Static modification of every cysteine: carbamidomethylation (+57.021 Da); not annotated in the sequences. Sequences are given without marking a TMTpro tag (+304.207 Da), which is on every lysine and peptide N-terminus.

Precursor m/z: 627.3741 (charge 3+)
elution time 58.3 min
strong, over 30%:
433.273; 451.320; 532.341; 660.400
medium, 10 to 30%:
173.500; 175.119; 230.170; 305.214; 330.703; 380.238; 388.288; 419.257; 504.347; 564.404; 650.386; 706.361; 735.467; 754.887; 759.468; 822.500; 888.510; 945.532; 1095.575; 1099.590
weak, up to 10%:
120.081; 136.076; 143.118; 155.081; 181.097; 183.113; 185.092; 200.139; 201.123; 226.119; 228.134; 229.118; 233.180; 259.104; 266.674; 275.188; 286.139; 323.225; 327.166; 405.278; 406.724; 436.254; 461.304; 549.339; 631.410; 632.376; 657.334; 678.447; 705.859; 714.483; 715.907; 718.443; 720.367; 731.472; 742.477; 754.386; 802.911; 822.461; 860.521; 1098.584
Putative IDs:
  QVQVEGLSGNIK (confident, 99%)
Formula: C70[13C]14H144N18[15N]4O25 | Bonds covered: 11 of 11 | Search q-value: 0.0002 | Protein: Glutamate receptor 2 (Gria2, P19491) | Protein positions: 350-361 | Order not fixed by the main ion series: none
Annotated peaks:
y1+	451.320
b2+	532.341
b3+	660.400
b1+	433.273
cleaved tag	305.214
b6+	945.532
b4+	759.468
y2+	564.404
a2+	504.347
y5+	822.500
y4+	735.467
b5+	888.510
int(VEG)	286.139
int(LS-H2O)	183.113
int(LS)	201.123
int(VQ)	228.134
int(VE)	229.118
a5+	860.521
y4-NH3+	718.443
a1+	405.278
y3+	678.447
int(VQ-CO)	200.139
a4+	731.472
y11-NH3++	715.907
int(SGN)	259.104

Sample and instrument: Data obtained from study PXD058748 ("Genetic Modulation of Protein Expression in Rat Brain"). The sample was obtained from Rattus norvegicus. Conditions of this sample: material: whole brain. Proteins were digested with trypsin. Instrument: Orbitrap Fusion, HCD.